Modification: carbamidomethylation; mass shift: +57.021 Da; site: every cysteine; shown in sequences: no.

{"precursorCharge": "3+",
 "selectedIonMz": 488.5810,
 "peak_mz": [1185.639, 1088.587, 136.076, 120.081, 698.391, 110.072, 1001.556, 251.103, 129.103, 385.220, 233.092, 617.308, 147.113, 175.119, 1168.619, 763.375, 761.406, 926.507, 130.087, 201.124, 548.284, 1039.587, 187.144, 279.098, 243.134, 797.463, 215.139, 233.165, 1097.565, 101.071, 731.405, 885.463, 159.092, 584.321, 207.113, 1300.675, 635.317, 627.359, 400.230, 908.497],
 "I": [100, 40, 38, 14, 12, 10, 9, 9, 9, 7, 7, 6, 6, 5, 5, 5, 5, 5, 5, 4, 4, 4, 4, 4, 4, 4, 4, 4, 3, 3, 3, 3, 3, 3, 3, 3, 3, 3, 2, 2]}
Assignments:
| m/z | ion |
|---|---|
| 175.12 | y1 |
| 698.39 | y6 |
| 1001.56 | y8 |
| 1088.59 | y9 |
| 1185.64 | y10 |
| 1300.68 | y11 |
| 279.10 | b2 |
| 1168.62 | y10-17 |
| 584.32 | y10-18^2 |
| 251.10 | a2 |
| 201.12 | internal IS |
| 215.14 | internal EI-28 |
| 243.13 | internal EI |
| 120.08 | Imm-F |
| 136.08 | Imm-Y |
Assignment: YDPSFRPEISPR - almost certain, 99%
Chemical formula: C66H98N18O20; Mass error: +0.5 ppm; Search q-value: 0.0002; Protein's organism: Trypanosoma brucei; Order not fixed by the main ion series: F5-R6, P7-P11

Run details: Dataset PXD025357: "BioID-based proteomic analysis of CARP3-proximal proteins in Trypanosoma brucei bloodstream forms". The material is from Trypanosoma brucei. Recorded for this sample: material: cells; time: bloodstream form. Proteins were proteolysed with trypsin. Instrument | Q Exactive. Fragment peaks have been charge-reduced to 1+ wherever their charge could be determined.